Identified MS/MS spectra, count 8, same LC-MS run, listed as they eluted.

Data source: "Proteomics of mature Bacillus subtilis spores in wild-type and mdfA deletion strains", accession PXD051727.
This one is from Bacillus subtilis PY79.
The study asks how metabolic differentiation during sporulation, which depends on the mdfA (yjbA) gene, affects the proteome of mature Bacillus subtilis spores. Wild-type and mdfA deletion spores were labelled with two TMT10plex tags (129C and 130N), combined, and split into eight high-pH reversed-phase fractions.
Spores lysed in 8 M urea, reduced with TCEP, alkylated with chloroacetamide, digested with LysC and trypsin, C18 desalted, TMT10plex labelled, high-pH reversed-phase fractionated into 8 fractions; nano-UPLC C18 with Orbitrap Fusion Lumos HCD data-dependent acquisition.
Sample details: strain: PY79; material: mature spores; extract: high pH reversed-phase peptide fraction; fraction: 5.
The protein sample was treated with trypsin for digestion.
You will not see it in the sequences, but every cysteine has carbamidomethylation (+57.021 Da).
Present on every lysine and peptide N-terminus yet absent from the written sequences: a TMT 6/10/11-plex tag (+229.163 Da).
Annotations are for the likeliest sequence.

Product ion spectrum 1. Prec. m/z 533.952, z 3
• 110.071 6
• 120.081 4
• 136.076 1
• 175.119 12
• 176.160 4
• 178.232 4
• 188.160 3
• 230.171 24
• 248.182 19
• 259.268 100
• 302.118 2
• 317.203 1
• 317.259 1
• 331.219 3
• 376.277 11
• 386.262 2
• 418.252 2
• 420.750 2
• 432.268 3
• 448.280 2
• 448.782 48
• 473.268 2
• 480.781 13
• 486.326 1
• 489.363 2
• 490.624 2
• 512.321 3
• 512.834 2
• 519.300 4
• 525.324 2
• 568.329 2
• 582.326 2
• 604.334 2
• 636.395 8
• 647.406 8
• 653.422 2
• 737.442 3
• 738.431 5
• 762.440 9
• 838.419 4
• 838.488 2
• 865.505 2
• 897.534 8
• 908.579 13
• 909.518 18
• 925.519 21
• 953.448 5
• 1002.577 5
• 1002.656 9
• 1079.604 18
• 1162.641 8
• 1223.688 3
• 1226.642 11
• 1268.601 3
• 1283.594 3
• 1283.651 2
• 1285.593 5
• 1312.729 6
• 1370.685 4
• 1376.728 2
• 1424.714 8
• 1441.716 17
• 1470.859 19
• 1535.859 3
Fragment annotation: 175.119 y1, 647.406 y3, 762.440 y4, 1283.651 y9, 317.203 b1, 418.252 b2, 519.300 b3, 838.419 b6, 953.448 b7, 120.081 imm F, 230.171 tag ion
Call: STTFGDDKDR (confidence 90%)
Modifications: only the fixed ones
Chemical formula: C62[13C]8H112N16[15N]2O24
Matched intensity: 15%
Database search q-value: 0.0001

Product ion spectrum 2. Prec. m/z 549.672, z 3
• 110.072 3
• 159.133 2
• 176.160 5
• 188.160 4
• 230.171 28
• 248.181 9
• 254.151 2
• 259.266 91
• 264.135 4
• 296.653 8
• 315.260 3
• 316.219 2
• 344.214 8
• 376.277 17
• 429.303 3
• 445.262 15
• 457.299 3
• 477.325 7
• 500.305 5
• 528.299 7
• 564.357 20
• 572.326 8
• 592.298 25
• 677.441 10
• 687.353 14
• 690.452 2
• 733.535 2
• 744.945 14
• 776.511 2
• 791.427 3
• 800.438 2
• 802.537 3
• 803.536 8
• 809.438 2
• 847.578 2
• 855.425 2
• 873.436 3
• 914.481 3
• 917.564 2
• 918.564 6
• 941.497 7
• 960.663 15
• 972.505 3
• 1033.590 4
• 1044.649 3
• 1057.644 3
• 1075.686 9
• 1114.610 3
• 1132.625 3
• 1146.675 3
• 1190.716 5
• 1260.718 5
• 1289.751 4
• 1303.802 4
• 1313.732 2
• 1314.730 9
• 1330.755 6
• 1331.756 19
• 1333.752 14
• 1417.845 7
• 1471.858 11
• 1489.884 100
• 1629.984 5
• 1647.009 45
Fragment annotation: 376.277 y1, 733.535 y2, 847.578 y3, 960.663 y4, 1075.686 y5, 1190.716 y6, 1303.802 y7, 344.214 b1, 457.299 b2, 572.326 b3, 687.353 b4, 800.438 b5, 914.481 b6, 316.219 a1, 429.303 a2, 1647.009 precursor, 230.171 tag ion
Call: NIDDLNKK (confidence 90%)
Modifications: only the fixed ones
Chemical formula: C64[13C]12H130N15[15N]3O21
Matched intensity: 26%
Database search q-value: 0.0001

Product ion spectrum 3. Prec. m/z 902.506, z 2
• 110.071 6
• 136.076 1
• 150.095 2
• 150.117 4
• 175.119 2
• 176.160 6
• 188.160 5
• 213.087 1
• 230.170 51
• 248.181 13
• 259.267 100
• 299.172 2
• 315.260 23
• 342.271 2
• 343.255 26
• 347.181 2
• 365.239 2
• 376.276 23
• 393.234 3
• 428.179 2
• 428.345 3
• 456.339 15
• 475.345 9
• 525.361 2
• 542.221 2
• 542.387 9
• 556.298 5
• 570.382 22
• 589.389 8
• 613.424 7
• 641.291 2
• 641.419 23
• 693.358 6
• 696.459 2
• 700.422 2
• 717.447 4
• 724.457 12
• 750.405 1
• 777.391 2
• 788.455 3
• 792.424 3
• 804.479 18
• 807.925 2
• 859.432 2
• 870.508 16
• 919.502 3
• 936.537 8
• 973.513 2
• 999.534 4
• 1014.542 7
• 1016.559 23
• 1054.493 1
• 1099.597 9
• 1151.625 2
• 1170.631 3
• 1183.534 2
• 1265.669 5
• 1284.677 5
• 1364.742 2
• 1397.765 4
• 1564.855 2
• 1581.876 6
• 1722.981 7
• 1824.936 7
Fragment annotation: 376.276 y1, 475.345 y2, 589.389 y3, 717.447 y4, 804.479 y5, 919.502 y6, 1016.559 y7, 343.255 b1, 456.339 b2, 570.382 b3, 641.419 b4, 788.455 b5, 700.422 y4-NH3, 999.534 y7-NH3, 1099.597 y8-CH4SO, 1170.631 y9-CH4SO, 1284.677 y10-CH4SO, 1397.765 y11-CH4SO, 724.457 b5-CH4SO, 936.537 b7-CH4SO, 1151.625 b9-CH4SO, 1265.669 b10-CH4SO, 1364.742 b11-CH4SO, 315.260 a1, 428.345 a2, 542.387 a3, 613.424 a4, 870.508 precursor-CH4SO^2+, 299.172 LNA internal, 428.179 PDSQ internal, 542.221 PDSQN internal, 641.291 PDSQNV internal, 230.170 tag ion
Call: ILNAM[Oxidation]PDSQNVK (confidence 99%)
Modifications: oxidation on M5
Chemical formula: C72[13C]8H136N18[15N]2O24S
Matched intensity: 63%
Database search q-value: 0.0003

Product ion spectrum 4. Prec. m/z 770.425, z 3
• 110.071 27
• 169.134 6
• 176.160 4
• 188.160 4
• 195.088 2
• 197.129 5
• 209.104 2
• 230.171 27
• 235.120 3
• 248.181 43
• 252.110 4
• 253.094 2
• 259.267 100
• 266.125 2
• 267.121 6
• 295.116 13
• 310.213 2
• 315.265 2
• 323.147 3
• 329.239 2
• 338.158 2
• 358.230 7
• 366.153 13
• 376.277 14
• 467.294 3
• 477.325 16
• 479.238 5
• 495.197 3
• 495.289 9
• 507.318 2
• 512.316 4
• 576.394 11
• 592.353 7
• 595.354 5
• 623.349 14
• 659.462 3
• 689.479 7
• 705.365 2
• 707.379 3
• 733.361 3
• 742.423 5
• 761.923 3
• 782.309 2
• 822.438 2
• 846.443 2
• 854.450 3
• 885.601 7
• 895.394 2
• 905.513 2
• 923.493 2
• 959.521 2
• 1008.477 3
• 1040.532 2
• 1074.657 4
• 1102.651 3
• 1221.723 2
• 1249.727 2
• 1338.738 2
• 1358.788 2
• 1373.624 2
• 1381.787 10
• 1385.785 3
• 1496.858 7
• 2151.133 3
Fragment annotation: 376.277 y1, 507.318 y2, 822.438 y4, 923.493 y5, 495.289 b5^2+, 1102.651 b6, 1249.727 b7, 1074.657 a6, 1221.723 a7, 110.071 imm H, 230.171 tag ion
Call: TDKEGIFHTEWMK (confidence 90%)
Modifications: only the fixed ones
Chemical formula: C97[13C]12H168N21[15N]3O28S
Matched intensity: 20%
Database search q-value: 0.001

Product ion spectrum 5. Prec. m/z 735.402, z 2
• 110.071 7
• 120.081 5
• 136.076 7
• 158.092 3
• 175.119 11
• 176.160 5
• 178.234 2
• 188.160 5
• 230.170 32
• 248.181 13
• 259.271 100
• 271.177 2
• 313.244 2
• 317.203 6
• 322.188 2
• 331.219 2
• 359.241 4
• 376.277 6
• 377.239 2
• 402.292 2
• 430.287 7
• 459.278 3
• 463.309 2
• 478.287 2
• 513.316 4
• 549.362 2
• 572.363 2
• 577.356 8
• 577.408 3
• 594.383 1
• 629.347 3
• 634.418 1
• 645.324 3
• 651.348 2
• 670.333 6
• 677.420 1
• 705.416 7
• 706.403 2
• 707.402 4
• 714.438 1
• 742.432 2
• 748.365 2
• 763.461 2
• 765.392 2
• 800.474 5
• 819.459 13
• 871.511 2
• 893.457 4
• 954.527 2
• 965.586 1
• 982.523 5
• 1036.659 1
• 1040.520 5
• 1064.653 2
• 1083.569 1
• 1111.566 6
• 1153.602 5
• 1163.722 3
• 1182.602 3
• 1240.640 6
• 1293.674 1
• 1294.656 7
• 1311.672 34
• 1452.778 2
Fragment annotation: 175.119 y1, 359.241 y3, 651.348 y5, 765.392 y6, 893.457 y7, 1040.520 y8, 1153.602 y9, 317.203 b1, 430.287 b2, 577.356 b3, 705.416 b4, 819.459 b5, 982.523 b6, 1111.566 b7, 1182.602 b8, 158.092 y1-NH3, 271.177 y2-NH3, 748.365 y6-NH3, 402.292 a2, 549.362 a3, 677.420 a4, 954.527 a6, 1083.569 a7, 120.081 imm F, 136.076 imm Y, 230.170 tag ion
Call: SLFQNYEALR (confidence 99%)
Modifications: only the fixed ones
Chemical formula: C64[13C]4H105N16[15N]O19
Matched intensity: 37%
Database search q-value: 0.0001

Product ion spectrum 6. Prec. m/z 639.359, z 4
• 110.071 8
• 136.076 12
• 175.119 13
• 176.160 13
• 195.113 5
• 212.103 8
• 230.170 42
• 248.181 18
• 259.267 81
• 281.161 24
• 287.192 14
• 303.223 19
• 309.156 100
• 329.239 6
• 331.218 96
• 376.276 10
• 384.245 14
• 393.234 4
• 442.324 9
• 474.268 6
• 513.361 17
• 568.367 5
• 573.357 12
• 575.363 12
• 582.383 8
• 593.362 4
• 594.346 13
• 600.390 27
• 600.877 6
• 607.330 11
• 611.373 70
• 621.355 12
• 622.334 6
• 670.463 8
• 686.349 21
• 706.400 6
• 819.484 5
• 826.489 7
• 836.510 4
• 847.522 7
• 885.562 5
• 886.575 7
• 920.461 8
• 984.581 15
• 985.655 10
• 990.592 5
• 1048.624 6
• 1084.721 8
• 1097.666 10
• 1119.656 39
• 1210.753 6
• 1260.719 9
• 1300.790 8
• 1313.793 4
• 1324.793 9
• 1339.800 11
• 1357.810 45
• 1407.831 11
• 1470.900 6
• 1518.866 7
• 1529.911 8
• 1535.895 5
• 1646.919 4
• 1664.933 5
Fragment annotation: 175.119 y1, 847.522 y5, 984.581 y6, 1097.666 y7, 1210.753 y8, 1324.793 y9, 329.239 b1, 442.324 b2, 513.361 b3, 600.390 b4, 826.489 b6, 1407.831 y10-CH4SO, 1535.895 y11-CH4SO, 1664.933 y12-CH4SO, 582.383 b4-H2O, 110.071 imm H, 230.170 tag ion
Call: VLASPEEQM[Oxidation]NLIHSLKDR (confidence 90%)
Modifications: oxidation on M9
Chemical formula: C105[13C]8H190N28[15N]2O34S
Matched intensity: 20%
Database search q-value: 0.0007

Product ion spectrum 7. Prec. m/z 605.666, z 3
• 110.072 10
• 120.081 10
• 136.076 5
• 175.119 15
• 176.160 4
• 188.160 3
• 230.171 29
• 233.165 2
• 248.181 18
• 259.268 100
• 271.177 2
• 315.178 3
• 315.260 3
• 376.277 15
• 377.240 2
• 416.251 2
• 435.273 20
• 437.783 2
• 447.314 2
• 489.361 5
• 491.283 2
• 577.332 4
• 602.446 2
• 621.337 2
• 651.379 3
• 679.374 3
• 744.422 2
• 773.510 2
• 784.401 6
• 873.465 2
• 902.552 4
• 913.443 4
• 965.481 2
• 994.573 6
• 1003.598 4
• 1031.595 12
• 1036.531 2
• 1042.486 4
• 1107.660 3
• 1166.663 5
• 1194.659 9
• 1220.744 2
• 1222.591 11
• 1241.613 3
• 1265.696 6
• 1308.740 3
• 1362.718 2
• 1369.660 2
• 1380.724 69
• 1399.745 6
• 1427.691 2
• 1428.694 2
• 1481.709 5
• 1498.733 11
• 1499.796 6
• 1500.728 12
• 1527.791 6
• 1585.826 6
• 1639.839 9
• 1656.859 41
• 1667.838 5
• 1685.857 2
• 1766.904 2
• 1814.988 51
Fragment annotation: 175.119 y1, 435.273 y3, 621.337 y5, 784.401 y6, 913.443 y7, 1042.486 y8, 1399.745 y9, 416.251 b1, 773.510 b2, 902.552 b3, 1031.595 b4, 1194.659 b5, 1265.696 b6, 1380.724 b7, 1527.791 b8, 271.177 y2-NH3, 1362.718 b7-H2O, 1003.598 a4, 1166.663 a5, 1499.796 a8, 1814.988 precursor, 120.081 imm F, 136.076 imm Y, 230.171 tag ion
Call: WKEEYADFIR (confidence 99%)
Modifications: only the fixed ones
Chemical formula: C80[13C]8H129N17[15N]2O22
Matched intensity: 47%
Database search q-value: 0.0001

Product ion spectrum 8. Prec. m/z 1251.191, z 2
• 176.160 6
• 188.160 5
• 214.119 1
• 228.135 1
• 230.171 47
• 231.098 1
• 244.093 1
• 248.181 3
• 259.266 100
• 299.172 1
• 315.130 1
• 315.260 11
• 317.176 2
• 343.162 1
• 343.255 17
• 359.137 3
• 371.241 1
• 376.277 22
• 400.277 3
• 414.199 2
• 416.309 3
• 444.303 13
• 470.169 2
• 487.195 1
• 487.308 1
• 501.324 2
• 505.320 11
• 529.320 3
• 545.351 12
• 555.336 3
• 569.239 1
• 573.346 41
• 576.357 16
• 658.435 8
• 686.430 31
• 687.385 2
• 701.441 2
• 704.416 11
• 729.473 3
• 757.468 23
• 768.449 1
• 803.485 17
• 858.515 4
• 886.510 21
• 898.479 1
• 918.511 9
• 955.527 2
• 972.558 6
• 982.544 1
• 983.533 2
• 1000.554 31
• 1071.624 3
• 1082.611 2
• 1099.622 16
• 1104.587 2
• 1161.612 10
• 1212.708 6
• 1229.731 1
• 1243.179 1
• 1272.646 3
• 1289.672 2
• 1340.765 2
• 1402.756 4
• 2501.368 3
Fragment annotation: 376.277 y1, 505.320 y2, 576.357 y3, 704.416 y4, 803.485 y5, 918.511 y6, 1104.587 y7, 1161.612 y8, 1289.672 y9, 1402.756 y10, 343.255 b1, 444.303 b2, 573.346 b3, 686.430 b4, 757.468 b5, 886.510 b6, 1000.554 b7, 1099.622 b8, 1212.708 b9, 1340.765 b10, 487.308 y2-H2O, 687.385 y4-NH3, 1272.646 y9-NH3, 555.336 b3-H2O, 982.544 b7-H2O, 983.533 b7-NH3, 315.260 a1, 416.309 a2, 545.351 a3, 658.435 a4, 729.473 a5, 858.515 a6, 972.558 a7, 1071.624 a8, 2501.368 precursor, 214.119 NV internal, 228.135 VQ internal, 231.098 TE internal, 244.093 EN internal, 299.172 LQG internal, 315.130 AEN internal, 343.162 ENV internal, 359.137 GWD internal, 414.199 AENV internal, 487.195 QGWD internal, 230.171 tag ion
Call: LTELAENVLQGWDVQAEK (confidence 99%)
Modifications: only the fixed ones
Chemical formula: C106[13C]8H183N25[15N]2O35
Matched intensity: 76%
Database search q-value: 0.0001